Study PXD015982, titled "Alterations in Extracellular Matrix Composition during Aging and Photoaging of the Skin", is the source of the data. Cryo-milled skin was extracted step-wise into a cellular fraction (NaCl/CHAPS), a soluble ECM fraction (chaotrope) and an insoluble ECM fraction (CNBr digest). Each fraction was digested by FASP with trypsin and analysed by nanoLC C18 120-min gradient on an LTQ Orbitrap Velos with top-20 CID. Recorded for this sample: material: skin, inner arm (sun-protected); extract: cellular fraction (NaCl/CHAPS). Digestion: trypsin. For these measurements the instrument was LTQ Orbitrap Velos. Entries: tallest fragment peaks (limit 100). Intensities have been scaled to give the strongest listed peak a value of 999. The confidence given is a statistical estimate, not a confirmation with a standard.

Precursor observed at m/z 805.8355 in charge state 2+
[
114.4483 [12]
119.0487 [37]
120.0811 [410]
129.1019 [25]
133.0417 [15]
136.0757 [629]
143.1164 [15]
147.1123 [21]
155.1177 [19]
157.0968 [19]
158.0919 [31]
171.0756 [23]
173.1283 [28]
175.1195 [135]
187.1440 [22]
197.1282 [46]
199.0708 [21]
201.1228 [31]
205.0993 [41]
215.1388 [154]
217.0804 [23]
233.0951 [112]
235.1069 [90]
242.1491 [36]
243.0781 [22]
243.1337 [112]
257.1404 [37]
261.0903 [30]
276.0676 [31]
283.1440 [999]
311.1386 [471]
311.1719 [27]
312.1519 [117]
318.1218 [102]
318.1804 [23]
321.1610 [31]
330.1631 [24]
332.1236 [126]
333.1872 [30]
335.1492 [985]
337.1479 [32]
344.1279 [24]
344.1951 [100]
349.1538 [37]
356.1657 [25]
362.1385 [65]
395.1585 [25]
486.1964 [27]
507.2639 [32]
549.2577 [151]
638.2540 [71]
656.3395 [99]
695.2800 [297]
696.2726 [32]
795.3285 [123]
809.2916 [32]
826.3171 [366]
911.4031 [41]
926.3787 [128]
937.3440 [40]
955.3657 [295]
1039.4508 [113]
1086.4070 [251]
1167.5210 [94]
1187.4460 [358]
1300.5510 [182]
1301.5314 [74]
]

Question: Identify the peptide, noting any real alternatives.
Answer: YFLTMEMGSTDC(cam)R
Chance of being right: 99%

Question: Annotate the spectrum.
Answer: [(175.1195, "y1"), (335.1492, "y2"), (638.2540, "y5"), (695.2800, "y6"), (826.3171, "y7"), (955.3657, "y8"), (1086.4070, "y9"), (1187.4460, "y10"), (1300.5510, "y11"), (311.1386, "b2"), (158.0919, "y1-NH3"), (318.1218, "y2-NH3"), (809.2916, "y7-NH3"), (937.3440, "y8-H2O"), (507.2639, "b4-H2O"), (283.1440, "a2"), (187.1440, "int. LT-CO"), (197.1282, "int. LT-H2O"), (199.0708, "int. TD-H2O"), (205.0993, "int. TM-CO"), (215.1388, "int. LT"), (217.0804, "int. TD"), (233.0951, "int. TM"), (243.0781, "int. ME-H2O"), (261.0903, "int. ME"), (276.0676, "int. DC(cam)"), (344.1279, "int. TME-H2O"), (362.1385, "int. TME"), (120.0811, "Imm-F"), (133.0417, "Imm-C(cam)"), (136.0757, "Imm-Y")]

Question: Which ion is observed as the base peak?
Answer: m/z 283.1440 corresponds to a2, i.e. the first 2 residues (YF), charge 1+, minus CO.

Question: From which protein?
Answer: Cystatin-M (CST6, Q15828), residues 87 to 99.